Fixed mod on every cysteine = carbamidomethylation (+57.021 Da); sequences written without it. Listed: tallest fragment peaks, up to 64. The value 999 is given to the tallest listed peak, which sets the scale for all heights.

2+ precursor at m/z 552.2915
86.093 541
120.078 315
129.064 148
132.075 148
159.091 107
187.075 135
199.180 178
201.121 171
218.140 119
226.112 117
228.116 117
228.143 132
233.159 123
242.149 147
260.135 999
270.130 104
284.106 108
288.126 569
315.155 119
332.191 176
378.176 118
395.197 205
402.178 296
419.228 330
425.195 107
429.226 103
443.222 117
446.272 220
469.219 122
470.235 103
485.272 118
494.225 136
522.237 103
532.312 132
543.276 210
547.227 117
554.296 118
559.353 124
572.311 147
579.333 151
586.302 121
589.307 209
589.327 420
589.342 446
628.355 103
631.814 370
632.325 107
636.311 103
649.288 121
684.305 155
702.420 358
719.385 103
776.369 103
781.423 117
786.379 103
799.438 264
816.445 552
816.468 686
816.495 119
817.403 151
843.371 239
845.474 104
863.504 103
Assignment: TWNLGLSNAK, high
Calculated mass: 1102.5771 Da
Error: -7.8 ppm
Share of listed intensity explained: 33%
Bond coverage: 6 of 9
Source protein: Cation-independent mannose-6-phosphate receptor (IGF2R, P11717)
Position in protein: 688-697
Taxon: Homo sapiens
Residues whose order the peaks leave open: T1-W2, N8-K10
Interpreted peaks:
| m/z | ion |
|---|---|
| 159.091 | imm. W |
| 201.121 | y2-NH3 |
| 260.135 | a2 |
| 270.130 | b2-H2O |
| 332.191 | y3 |
| 402.178 | b3 |
| 419.228 | y4 |
| 532.312 | y5 |
| 572.311 | y6-NH3 |
| 589.327 | y6 |
| 702.420 | y7 |
| 799.438 | y8-NH3 |
| 816.468 | y8 |

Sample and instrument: The specimen is from Homo sapiens. Proteolysis: trypsin. The mass spectrometer used for acquisition was TripleTOF 5600.